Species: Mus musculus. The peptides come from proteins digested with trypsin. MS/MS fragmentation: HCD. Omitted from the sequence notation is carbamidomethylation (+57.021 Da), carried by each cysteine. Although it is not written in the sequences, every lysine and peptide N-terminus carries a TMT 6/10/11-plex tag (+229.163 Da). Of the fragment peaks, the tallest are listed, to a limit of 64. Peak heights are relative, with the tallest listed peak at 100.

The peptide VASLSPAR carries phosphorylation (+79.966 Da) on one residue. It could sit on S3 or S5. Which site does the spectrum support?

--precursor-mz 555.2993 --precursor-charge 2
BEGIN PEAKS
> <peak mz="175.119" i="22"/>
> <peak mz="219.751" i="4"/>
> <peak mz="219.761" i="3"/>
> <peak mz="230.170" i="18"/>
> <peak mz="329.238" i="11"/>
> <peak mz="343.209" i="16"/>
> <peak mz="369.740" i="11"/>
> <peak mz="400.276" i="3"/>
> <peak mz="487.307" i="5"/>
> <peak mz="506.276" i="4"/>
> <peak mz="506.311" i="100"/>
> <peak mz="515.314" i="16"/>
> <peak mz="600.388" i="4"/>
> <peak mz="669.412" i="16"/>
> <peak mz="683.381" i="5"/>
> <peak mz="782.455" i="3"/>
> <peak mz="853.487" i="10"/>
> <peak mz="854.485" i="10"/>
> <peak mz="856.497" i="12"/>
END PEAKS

The modification is placed on S5, which gives VASLS(+79.97)PAR. Ion evidence (b3 at 487.307 and b4 at 600.388) fits S5, not S3.

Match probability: 99%
Peak annotations: [(506.31, "precursor-H3PO4++"), (175.12, "y1"), (230.17, "cleaved tag"), (669.41, "b5-H3PO4"), (343.21, "y3"), (329.24, "b1"), (683.38, "y7-H3PO4"), (487.31, "b3"), (600.39, "b4"), (400.28, "b2")]